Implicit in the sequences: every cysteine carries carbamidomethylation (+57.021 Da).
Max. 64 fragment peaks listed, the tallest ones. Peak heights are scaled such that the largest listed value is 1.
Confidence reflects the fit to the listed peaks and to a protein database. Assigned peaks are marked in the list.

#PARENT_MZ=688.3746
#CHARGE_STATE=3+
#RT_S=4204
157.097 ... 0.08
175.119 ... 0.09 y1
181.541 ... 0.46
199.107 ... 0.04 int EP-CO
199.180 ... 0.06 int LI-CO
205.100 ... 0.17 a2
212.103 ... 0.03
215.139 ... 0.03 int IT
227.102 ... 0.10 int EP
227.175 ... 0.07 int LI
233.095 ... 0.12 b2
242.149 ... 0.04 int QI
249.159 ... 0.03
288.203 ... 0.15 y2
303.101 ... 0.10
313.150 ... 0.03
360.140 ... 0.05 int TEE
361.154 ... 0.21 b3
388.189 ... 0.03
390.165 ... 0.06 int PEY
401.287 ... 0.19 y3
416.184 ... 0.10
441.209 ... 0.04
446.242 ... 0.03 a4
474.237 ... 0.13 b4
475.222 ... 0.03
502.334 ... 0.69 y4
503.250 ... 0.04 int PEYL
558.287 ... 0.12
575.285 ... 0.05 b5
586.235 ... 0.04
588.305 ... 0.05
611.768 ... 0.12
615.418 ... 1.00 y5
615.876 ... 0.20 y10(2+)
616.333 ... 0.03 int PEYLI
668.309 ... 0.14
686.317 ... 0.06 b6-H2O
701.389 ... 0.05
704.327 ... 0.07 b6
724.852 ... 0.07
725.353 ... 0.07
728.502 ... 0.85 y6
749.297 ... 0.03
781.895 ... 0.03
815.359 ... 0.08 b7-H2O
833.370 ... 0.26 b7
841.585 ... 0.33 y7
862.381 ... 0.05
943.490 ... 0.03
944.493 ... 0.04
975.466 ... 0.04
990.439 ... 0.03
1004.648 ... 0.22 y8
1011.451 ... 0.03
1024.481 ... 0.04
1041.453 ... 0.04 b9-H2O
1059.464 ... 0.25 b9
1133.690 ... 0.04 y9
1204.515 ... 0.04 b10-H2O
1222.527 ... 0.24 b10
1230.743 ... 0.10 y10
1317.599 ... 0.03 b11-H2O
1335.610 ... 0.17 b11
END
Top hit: TMQITEEPEYLILTLLR (0.99)
Formula: C93H155N21O29S; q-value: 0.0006; Residues whose order the peaks leave open: T1-M2

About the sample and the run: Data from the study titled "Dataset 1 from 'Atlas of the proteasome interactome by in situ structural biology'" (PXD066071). Biological source: Homo sapiens. Conditions of this sample: treatment: in situ SDA crosslinking with UV; fraction: SEC fraction 6. Protease for the digest: trypsin. What were the spectra measured on? Orbitrap Eclipse.